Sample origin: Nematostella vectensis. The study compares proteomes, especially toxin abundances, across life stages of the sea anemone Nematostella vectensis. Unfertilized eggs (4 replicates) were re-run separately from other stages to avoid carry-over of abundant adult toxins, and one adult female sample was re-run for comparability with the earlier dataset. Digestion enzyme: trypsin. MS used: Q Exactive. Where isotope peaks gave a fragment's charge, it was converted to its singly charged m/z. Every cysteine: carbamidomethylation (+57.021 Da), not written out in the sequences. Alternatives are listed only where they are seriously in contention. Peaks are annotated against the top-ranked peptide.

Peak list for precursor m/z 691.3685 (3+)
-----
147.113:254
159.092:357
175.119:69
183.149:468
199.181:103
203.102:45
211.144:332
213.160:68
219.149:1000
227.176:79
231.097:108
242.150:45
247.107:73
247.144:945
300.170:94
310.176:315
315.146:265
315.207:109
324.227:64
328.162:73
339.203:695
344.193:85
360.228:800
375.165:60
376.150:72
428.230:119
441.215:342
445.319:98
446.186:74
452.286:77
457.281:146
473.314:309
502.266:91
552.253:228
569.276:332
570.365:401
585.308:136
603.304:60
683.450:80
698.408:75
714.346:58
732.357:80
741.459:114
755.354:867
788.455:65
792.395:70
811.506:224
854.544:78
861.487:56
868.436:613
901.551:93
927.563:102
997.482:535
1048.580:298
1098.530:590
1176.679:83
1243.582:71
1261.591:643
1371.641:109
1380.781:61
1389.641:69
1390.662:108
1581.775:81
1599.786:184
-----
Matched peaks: 147.113 is y1, 159.092 is immonium W, 183.149 is int LP-28, 199.181 is int IL-28, 203.102 is int TE-28, 211.144 is int LP, 213.160 is int VI, 219.149 is a2, 227.176 is int IL, 231.097 is int TE, 242.150 is int IQ, 247.144 is b2, 300.170 is int IW, 310.176 is y2, 315.146 is int WQ, 324.227 is int ILP, 339.203 is int PIQ, 360.228 is b3, 428.230 is int IWQ, 441.215 is y3, 445.319 is a4, 446.186 is int WQM, 452.286 is int LPIQ, 473.314 is b4, 502.266 is int PIQY, 552.253 is y4-17, 569.276 is y4, 570.365 is b5, 683.450 is b6, 732.357 is int PIQYTE, 755.354 is y5, 811.506 is b7, 868.436 is y6, 997.482 is y7, 1098.530 is y8, 1243.582 is y9-18, 1261.591 is y9, 1371.641 is y10-18, 1389.641 is y10, 1581.775 is y12-18, 1599.786 is y12
Proposed peptide: FVILPIQYTEIWQMYK
Confidence: firm, 99%
Modified residues: none
Molecular formula: C102H150N20O24S
Calculated mass: 2071.0853 Da
Bond coverage: 14 of 15
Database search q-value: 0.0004
Precursor neutral mass: 2071.084 Da